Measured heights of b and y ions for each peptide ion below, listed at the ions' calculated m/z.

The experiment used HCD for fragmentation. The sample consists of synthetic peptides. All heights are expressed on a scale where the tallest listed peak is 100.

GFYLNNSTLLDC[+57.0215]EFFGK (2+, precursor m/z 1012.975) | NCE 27
147.113	7	y1
204.134	34	y2
205.097	19	b2
351.203	34	y3
368.160	100	b3
481.245	11	b4
498.271	29	y4
595.287	5	b5
627.314	10	y5
709.330	2	b6
787.344	37	y6
796.362	4	b7
829.398	4	y14(2+)
897.410	2	b8
902.371	74	y7
1015.455	60	y8
1123.578	2	b10
1128.539	42	y9
1229.587	46	y10
1316.619	46	y11
1430.662	37	y12
1527.678	14	b13
1544.705	51	y13
1657.789	12	y14

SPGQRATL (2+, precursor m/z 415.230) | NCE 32
132.102	6	y1
185.092	9	b2
233.150	4	y2
242.114	2	b3
299.159	1	b6(2+)
349.683	1	b7(2+)
371.714	62	y7(2+)
460.288	6	y4
526.273	2	b5
588.346	14	y5
597.310	2	b6
645.368	100	y6
698.358	3	b7
742.421	11	y7

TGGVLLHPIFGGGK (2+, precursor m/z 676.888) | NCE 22
147.113	6	y1
261.156	6	y3
315.166	28	b4
318.177	13	y4
428.250	34	b5
465.246	11	y5
519.808	27	y10(2+)
541.334	38	b6
578.330	5	y6
597.853	17	y12(2+)
603.835	5	b13(2+)
626.364	9	y13(2+)
675.382	100	y7
678.393	62	b7
812.441	95	y8
888.530	7	b9
925.525	39	y9
1035.599	6	b10
1038.609	31	y10
1149.641	5	b12
1206.663	7	b13

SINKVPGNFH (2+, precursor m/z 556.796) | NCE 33
156.077	100	y1
201.123	14	b2
303.145	12	y2
315.166	7	b3
417.188	1	y3
443.261	5	b4
456.738	8	y8(2+)
474.210	3	y4
479.261	1	b9(2+)
513.280	2	y9(2+)
542.330	17	b5
571.262	50	y5
639.382	2	b6
670.331	10	y6
798.426	4	y7
810.447	2	b8
912.469	6	y8

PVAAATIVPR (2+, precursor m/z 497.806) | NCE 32
175.119	2	y1
197.128	33	b2
268.166	21	b3
272.172	6	y2
339.203	10	b4
371.240	5	y3
410.240	4	b5
484.324	6	y4
585.372	18	y5
656.409	25	y6
727.446	28	y7
798.483	100	y8
897.552	17	y9

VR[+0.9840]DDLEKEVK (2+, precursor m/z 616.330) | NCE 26
147.113	18	y1
246.181	34	y2
257.161	25	b2
372.188	6	b3
375.224	6	y3
430.740	1	y7(2+)
487.215	5	b4
488.253	12	y8(2+)
493.743	5	b8(2+)
503.319	11	y4
543.277	2	b9(2+)
566.796	29	y9(2+)
600.299	1	b5
632.361	8	y5
729.341	2	b6
745.445	9	y6
860.472	14	y7
975.499	100	y8
986.479	16	b8
1085.547	10	b9
1132.584	1	y9